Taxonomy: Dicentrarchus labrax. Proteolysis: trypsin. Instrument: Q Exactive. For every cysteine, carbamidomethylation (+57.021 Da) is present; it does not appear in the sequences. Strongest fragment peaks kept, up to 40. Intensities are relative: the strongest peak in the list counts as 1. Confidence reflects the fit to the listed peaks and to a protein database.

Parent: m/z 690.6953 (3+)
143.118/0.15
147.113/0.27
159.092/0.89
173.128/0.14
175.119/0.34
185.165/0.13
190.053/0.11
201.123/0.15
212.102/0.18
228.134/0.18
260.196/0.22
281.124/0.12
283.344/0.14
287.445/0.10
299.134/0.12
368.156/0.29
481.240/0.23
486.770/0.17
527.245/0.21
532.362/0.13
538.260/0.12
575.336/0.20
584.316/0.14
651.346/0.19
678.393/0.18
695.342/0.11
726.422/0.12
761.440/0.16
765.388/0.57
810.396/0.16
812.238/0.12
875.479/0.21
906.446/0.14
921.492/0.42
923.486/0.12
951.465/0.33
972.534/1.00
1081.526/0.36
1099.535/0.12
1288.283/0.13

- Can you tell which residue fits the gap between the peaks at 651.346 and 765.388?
  The peaks are 114.042 apart, matching asparagine (N) with residue mass 114.043.

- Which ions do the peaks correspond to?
  - y1 +K, 147.113
- y2 +L, 260.196
- y5 +ESV, 575.336
- y7 +SV, 761.440
- y8 +N, 875.479
- y9 +P, 972.534
- y9^2+, 486.770
- b3 +TEH, 368.156
- b4 +L, 481.240
- b5 +G, 538.260
- b6 +L, 651.346
- b7 +N, 765.388
- b8 +W, 951.465
- internal PN, 212.102
- internal LN, 228.134
- internal PNS-H2O, 281.124
- internal PNS, 299.134
- internal PNSVE, 527.245
- imm(W), 159.092

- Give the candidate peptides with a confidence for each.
  - TEHLGLNWFPNSVESVLK [99%]